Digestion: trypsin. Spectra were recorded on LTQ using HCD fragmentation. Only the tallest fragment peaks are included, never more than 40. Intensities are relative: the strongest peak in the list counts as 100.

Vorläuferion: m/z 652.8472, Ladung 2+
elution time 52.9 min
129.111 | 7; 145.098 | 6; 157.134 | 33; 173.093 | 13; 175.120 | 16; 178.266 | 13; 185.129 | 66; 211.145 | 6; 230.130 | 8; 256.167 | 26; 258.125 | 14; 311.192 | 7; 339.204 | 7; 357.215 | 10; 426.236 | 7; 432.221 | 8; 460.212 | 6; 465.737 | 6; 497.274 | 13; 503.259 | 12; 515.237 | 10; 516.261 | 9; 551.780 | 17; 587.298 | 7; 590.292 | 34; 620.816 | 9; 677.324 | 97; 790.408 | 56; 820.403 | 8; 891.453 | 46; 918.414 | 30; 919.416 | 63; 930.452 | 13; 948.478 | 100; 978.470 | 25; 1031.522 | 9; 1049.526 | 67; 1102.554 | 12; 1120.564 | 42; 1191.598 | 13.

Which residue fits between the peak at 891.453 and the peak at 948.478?
The gap comes to 57.025. The residue that fits is glycine (G), residue mass 57.021.

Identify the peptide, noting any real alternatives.
LAATGTLSSAQER 99%

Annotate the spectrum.
145.098 (int(AT-CO)), 157.134 (a2), 173.093 (int(AT)), 175.120 (y1), 185.129 (b2), 256.167 (b3), 339.204 (b4-H2O), 357.215 (b4), 432.221 (y3), 465.737 (y9-H2O²⁺), 497.274 (b6-H2O), 503.259 (y4), 516.261 (y10-H2O²⁺), 551.780 (y11-H2O²⁺), 587.298 (y12-H2O²⁺), 590.292 (y5), 677.324 (y6), 790.408 (y7), 891.453 (y8), 948.478 (y9), 1031.522 (y10-H2O), 1049.526 (y10), 1102.554 (y11-H2O), 1120.564 (y11), 1191.598 (y12)

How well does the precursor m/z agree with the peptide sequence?
The m/z calculates to 652.8439, so the error is +5.1 ppm.